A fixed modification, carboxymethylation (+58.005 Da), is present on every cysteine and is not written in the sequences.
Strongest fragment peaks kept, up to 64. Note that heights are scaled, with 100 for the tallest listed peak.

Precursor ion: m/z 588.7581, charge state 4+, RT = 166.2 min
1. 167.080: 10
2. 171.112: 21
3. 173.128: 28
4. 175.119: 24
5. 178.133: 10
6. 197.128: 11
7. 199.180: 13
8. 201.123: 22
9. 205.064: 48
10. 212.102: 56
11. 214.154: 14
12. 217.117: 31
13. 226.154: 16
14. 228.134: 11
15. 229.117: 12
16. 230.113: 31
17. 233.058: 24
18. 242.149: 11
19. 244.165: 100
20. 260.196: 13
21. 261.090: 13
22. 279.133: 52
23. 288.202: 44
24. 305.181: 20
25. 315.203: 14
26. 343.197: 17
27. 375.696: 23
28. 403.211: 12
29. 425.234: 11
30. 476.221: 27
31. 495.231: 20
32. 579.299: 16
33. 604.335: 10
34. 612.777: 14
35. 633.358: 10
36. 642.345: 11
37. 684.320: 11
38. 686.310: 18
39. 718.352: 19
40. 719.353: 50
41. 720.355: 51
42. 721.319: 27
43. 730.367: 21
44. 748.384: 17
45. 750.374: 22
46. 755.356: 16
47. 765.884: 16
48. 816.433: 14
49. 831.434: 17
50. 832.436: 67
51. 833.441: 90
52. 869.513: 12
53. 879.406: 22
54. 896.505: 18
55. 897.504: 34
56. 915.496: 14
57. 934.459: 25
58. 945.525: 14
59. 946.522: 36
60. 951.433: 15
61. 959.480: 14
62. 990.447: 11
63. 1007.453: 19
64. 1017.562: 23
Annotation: 305.181: y(3) +TGK; 684.320: y(6) +YTD; 755.356: y(7) +A; 612.777: y(12)(2+); 686.310: y(13)(2+) +F; 721.319: b(7)
Rank 1: TKSCSGVMEFSTSGHAYTDTGK
Estimated probability: 0.90
PTMs: only the fixed ones; Formula: C97H150N26O38S2; Theoretical neutral mass: 2351.0046 Da; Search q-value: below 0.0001; Order taken from the database: T1-V7, M8-E9, S11-H15, Y17-D19, T20-K22

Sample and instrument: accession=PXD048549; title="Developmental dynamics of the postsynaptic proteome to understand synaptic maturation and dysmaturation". Species in the dataset: Callithrix jacchus and Mus musculus. Experimental condition: health: normal; time: adult; extract: postsynaptic density fraction. The digesting enzyme was trypsin. The instrument was Q Exactive HF-X, and the fragmentation method was HCD.